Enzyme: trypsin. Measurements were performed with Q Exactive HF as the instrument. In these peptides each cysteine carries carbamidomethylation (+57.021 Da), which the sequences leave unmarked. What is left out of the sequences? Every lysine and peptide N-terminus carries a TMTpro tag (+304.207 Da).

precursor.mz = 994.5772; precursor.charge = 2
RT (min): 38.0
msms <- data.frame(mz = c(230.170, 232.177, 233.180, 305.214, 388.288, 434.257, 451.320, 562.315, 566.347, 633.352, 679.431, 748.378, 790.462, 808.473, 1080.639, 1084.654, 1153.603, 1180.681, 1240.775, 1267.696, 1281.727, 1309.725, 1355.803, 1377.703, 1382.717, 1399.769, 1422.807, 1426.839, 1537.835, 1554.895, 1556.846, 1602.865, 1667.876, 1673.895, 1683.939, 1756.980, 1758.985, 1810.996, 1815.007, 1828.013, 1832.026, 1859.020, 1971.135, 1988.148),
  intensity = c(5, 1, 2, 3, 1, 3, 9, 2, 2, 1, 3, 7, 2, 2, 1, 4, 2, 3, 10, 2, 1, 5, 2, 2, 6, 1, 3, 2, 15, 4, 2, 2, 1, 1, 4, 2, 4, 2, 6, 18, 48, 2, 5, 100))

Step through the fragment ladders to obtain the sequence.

Since the precursor at m/z 994.5772 has charge 2+, its neutral mass is 1987.140 Da.

Reading from the C-terminal end, the y series starts at water plus a proton (19.018):
y1 451.320: +432.302 = K(+304.21)
y2 566.347: +115.027 = D
y3 679.431: +113.084 = L/I
y4 808.473: +129.042 = E
y5 1240.775: +432.302 = K(+304.21)
y6 1355.803: +115.028 = D
y7 1426.839: +71.036 = A
y8 1554.895: +128.056 = Q
From the last y ion to the intact peptide (MH+): 433.25 = E with the terminal +304.21

Start at 1.007 (a proton) and follow the b series from the N-terminus:
b1 434.257: +433.250 = E with the terminal +304.21
b2 562.315: +128.058 = Q
b3 633.352: +71.037 = A
b4 748.378: +115.026 = D
b5 1180.681: +432.303 = K(+304.21)
b6 1309.725: +129.044 = E
b7 1422.807: +113.082 = L/I
b8 1537.835: +115.028 = D
The last b ion falls 432.30 short of MH+ minus water, which corresponds to K(+304.21)

EQADKELDK is the matched peptide, and its calculated mass is 1987.141 Da. The masses do not tell L from I, so that choice is not read from the ladders.

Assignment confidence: firm, 99%
Peak labels: {"intact tag": 305.214, "b1+": 434.257, "y1+": 451.320, "b2+": 562.315, "y2+": 566.347, "b3+": 633.352, "y3+": 679.431, "b4+": 748.378, "y4-H2O+": 790.462, "y4+": 808.473, "b5+": 1180.681, "y5+": 1240.775, "a6+": 1281.727, "b6+": 1309.725, "y6+": 1355.803, "b7+": 1422.807, "y7+": 1426.839, "b8+": 1537.835, "y8+": 1554.895, "parent+": 1988.148}